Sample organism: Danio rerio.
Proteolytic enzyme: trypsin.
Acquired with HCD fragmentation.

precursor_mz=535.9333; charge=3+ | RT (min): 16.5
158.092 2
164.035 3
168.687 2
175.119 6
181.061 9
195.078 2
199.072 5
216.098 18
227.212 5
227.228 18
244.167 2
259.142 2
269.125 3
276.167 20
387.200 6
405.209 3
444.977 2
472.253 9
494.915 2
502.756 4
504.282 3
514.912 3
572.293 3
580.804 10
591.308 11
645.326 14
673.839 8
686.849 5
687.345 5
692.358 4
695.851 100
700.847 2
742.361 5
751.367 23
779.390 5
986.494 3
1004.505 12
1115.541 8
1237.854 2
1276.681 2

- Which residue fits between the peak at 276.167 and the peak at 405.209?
  The distance between the peaks is 129.042, which fits the residue mass of glutamate (E), 129.043.

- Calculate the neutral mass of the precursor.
  Multiplying (m/z − 1.00728) by 3 gives a neutral mass of 1604.778 Da.

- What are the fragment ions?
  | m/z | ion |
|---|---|
| 695.85 | y12++ |
| 751.37 | y13-NH3++ |
| 276.17 | y2 |
| 216.10 | b2 |
| 645.33 | y11++ |
| 1004.51 | y9 |
| 591.31 | y5 |
| 580.80 | y10++ |
| 175.12 | y1 |
| 387.20 | y3-H2O |
| 779.39 | y7 |
| 687.35 | y12-NH3++ |
| 686.85 | y12-H2O++ |
| 199.07 | b2-NH3 |
| 502.76 | y9++ |
| 692.36 | y6 |
| 405.21 | y3 |
| 504.28 | y4 |
| 986.49 | y9-H2O |
| 572.29 | y10-NH3++ |
| 158.09 | y1-NH3 |
| 259.14 | y2-NH3 |

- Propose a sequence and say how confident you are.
  1. SQTERPQSTSVETR (confidence 0.99)

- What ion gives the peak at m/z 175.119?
  That peak, m/z 175.119, is y1: the last residue (R), charge 1+.

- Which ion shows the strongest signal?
  It is y12++ at m/z 695.851: the last 12 residues (TERPQSTSVETR), charge 2+.

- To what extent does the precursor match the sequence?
  Taking 535.9324 as the calculated m/z, the error equals +1.6 ppm.